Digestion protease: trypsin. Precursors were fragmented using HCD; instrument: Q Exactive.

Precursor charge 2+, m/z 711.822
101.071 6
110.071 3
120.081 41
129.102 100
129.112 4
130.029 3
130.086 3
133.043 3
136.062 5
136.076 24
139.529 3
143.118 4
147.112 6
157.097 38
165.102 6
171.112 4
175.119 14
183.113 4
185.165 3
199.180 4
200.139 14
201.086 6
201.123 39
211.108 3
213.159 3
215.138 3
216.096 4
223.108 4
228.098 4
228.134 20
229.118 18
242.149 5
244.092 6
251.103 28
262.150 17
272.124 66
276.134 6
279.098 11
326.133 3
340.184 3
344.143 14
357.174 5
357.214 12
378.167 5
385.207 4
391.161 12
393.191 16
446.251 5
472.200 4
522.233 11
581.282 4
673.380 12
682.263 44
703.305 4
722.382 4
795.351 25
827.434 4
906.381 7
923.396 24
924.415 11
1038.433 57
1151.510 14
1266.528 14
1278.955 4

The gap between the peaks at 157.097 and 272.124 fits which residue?
The step is 115.027; aspartate (D) has residue mass 115.027 and matches it.

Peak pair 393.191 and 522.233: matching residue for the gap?
It works out to 129.042, which fits glutamate (E) (residue mass 129.043).

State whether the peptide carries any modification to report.
Yes, it bears carbamidomethylation on C8.

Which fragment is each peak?
y1 at 175.12, y2 at 262.15, y3 at 393.19, y4 at 522.23, y5 at 682.26, y6 at 795.35, y8 at 1038.43, y9 at 1151.51, b2 at 157.10, b3 at 272.12, b4 at 385.21, y7-NH3 at 906.38, a2 at 129.10, a4 at 357.21, p-NH3++ at 703.31, internal DL-CO at 201.12, internal DQ-CO at 216.10, internal DL at 229.12, internal QL at 242.15, internal DQ at 244.09, internal DLD at 344.14, internal LDQ at 357.17, internal DLDQ at 472.20, immonium Q at 101.07, immonium R at 129.11, immonium C(cam) at 133.04

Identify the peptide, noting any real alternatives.
GVDLDQLC(+57.02)EMSR, probability 99%

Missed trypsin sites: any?
No, none.

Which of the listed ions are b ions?
b2, b3 and b4.